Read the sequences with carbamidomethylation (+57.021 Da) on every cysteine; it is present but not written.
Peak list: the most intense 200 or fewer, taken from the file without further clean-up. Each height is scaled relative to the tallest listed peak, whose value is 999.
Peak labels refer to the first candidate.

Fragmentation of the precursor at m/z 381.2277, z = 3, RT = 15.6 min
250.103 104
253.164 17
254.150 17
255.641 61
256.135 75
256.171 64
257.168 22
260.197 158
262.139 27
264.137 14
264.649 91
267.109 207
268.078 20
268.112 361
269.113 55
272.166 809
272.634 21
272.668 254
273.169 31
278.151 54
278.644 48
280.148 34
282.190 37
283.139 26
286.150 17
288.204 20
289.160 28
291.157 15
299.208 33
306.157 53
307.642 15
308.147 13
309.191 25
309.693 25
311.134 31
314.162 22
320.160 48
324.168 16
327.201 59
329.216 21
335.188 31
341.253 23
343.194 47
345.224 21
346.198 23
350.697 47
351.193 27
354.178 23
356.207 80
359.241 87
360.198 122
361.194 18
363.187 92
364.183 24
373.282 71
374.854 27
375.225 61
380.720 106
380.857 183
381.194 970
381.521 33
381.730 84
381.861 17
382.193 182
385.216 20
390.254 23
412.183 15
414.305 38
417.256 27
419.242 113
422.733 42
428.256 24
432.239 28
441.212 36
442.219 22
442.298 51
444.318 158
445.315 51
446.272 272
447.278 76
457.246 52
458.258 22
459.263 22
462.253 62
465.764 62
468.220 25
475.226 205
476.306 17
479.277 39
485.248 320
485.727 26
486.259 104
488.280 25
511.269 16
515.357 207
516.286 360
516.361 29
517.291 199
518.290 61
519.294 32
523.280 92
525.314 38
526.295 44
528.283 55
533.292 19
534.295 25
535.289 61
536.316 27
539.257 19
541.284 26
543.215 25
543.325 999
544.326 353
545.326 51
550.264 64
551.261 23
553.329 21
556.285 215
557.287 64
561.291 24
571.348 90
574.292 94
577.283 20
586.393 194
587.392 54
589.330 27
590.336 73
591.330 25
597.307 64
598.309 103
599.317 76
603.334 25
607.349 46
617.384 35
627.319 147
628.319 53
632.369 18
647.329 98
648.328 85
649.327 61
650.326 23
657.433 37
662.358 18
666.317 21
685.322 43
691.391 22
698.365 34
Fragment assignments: 485.25 b4+; 556.29 b5+; 515.36 y5+; 586.39 y6+; 444.32 y4+; 260.20 y2+; 627.32 b6+; 356.21 b3+; 373.28 y3+; 557.29 b5+ iso1; 375.23 parent-H2O+++; 327.20 int. AAAL; 587.39 y6+ iso1; 628.32 b6+ iso1; 278.64 b5++; 657.43 y7+; 698.37 b7+; 516.36 y5+ iso1; 468.22 b4-NH3+; 314.16 b6++; 329.22 y7++; 539.26 b5-NH3+
Possible peptides:
* ARQEAAAALLK	99%
Elemental formula: C49H88N16O15
Intensity explained: 17%
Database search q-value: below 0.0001
Source protein: Iron compound ABC transporter, periplasmic iron compound-binding protein (MXAN_6000, Q1CZN8)
Species: Myxococcus xanthus
Neutral mass: 1140.661 Da
Order taken from the database: A1-Q3, L10-K11
Likely also present: KLSIEVDNAR, charge 3, m/z 382.22; its peaks: 360.20 y3+; 475.23 y4+; 571.35 b5+; 574.29 y5+

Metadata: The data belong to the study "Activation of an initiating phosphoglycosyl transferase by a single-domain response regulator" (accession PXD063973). Source species: Myxococcus xanthus DK 1622. The sample: strain: DK1622 background; material: cells. Enzyme: trypsin. Setup: Orbitrap Exploris 480, HCD.